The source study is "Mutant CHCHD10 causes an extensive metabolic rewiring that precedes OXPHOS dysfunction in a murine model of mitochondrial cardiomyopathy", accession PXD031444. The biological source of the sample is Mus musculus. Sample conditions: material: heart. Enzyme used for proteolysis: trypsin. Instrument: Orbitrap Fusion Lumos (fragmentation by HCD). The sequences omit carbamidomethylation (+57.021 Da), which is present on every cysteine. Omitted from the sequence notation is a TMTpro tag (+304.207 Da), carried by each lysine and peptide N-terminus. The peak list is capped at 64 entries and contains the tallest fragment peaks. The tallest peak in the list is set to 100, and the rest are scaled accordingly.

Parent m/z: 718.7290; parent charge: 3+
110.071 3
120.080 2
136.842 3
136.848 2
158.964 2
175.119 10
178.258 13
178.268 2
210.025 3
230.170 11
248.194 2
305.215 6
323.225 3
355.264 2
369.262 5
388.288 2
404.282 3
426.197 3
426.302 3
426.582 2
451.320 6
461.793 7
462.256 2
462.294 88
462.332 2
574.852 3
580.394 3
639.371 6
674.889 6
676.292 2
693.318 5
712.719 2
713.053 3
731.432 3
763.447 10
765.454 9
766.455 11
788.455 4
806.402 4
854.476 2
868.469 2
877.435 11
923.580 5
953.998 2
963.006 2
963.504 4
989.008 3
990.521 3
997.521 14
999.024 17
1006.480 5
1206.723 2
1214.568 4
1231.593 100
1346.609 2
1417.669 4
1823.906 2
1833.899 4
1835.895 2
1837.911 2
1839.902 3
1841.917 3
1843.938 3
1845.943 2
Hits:
  KADPQEAINCLMR | 99%
Modifications: only the fixed ones
Formula: C79[13C]14H158N22[15N]4O27S2
Monoisotopic mass: 2153.1582 Da
Matched intensity: 61%
Bonds covered: 10 of 12
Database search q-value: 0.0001
Source protein: Alpha-soluble NSF attachment protein (Napa, Q9DB05)
Organism: Mus musculus
Measured neutral mass: 2153.165 Da
Residues the ladder does not order: P4-Q5, L11-M12
Matched peaks: 1231.593 y10; 462.294 b3(2+); 877.435 y7; 175.119 y1; 305.215 tag ion; 674.889 b7(2+); 639.371 b6(2+); 369.262 b1(2+); 1006.480 y8; 693.318 y5; 923.580 b3; 1214.568 y10-NH3; 788.455 b9(2+); 806.402 y6; 1417.669 y12; 713.053 p-NH3(3+); 731.432 b8(2+); 574.852 b5(2+); 426.197 int(PQEA); 868.469 b10(2+); 1346.609 y11; 712.719 p-H2O(3+); 676.292 y5-NH3